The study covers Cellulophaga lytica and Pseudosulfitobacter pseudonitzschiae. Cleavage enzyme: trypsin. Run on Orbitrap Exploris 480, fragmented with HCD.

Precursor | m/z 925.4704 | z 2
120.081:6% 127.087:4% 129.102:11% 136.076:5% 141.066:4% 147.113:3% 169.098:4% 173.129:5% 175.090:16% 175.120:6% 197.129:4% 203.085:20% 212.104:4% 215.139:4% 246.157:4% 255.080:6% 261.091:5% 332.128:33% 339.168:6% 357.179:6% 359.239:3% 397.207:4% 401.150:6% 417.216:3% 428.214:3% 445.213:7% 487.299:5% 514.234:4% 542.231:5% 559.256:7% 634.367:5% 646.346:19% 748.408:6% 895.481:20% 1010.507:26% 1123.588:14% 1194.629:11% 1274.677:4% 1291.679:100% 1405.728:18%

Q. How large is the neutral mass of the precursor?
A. Evaluating 2 × (m/z − 1.00728) gives 1848.926 Da.

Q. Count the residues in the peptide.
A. Residue count: 16.

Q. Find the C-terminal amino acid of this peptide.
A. R = arginine.

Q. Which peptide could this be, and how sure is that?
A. AMELNPALDFNFQLAR
How sure: confident

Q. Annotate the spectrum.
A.
| m/z | ion |
|---|---|
| 175.120 | y1 |
| 246.157 | y2 |
| 359.239 | y3 |
| 487.299 | y4 |
| 634.367 | y5 |
| 748.408 | y6 |
| 895.481 | y7 |
| 1010.507 | y8 |
| 1123.588 | y9 |
| 1194.629 | y10 |
| 1291.679 | y11 |
| 646.346 | y11^2+ |
| 1405.728 | y12 |
| 203.085 | b2 |
| 332.128 | b3 |
| 445.213 | b4 |
| 559.256 | b5 |
| 542.231 | b5-17 |
| 175.090 | a2 |
| 417.216 | a4 |
| 169.098 | internal-PA |
| 212.104 | internal-NP |
| 261.091 | internal-ME |
| 339.168 | internal-ELN-18 |
| 357.179 | internal-ELN |
| 397.207 | internal-PALD |
| 120.081 | imm(F) |

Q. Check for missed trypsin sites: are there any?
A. There are none.

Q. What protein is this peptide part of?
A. Tetratricopeptide TPR_1 repeat-containing protein (Celly_1766, F0RBG8, Cellulophaga lytica), residues 145 to 160.

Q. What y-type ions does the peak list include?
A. y1, y2, y3, y4, y5, y6, y7, y8, y9, y10, y11 and y12.

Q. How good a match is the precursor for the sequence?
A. The deviation from the calculated m/z of 925.4669 is +3.8 ppm.